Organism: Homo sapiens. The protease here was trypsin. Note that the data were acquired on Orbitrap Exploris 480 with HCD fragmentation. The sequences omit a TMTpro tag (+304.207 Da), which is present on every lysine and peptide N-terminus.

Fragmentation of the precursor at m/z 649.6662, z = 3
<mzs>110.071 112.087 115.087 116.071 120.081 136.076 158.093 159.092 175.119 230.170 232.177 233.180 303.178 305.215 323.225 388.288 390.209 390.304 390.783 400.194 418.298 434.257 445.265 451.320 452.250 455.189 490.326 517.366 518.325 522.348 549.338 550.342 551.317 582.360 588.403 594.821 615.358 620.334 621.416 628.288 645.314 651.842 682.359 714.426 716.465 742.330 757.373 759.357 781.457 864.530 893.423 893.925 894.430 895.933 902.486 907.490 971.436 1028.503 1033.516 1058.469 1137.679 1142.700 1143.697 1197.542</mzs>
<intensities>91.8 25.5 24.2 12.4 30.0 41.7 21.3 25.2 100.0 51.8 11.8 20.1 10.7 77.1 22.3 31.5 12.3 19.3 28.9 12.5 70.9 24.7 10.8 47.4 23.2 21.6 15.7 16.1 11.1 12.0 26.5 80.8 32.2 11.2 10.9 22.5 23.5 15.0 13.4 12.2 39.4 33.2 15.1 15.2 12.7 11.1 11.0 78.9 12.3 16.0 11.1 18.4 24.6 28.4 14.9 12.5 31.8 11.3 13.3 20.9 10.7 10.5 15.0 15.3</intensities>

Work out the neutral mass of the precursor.
1945.977 Da = 3 × (m/z − 1.00728).

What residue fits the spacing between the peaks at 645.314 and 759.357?
A difference of 114.043 is observed; it matches asparagine (N), residue mass 114.043.

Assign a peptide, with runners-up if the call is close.
EWLRSPDNPMNQR, very high, 99%

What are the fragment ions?
175.12,y1
303.18,y2
645.31,y5
759.36,y6
971.44,y8
1058.47,y9
757.37,y12++
434.26,b1
620.33,b2
445.27,b4++
594.82,b7++
651.84,b8++
158.09,y1-NH3
400.19,y3-NH3
628.29,y5-NH3
742.33,y6-NH3
1197.54,y10-NH3
112.09,Imm-R-NH3
159.09,Imm-W
305.22,cleaved tag

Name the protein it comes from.
Coiled-coil domain-containing protein 124 (CCDC124, Q96CT7), residues 203 to 215.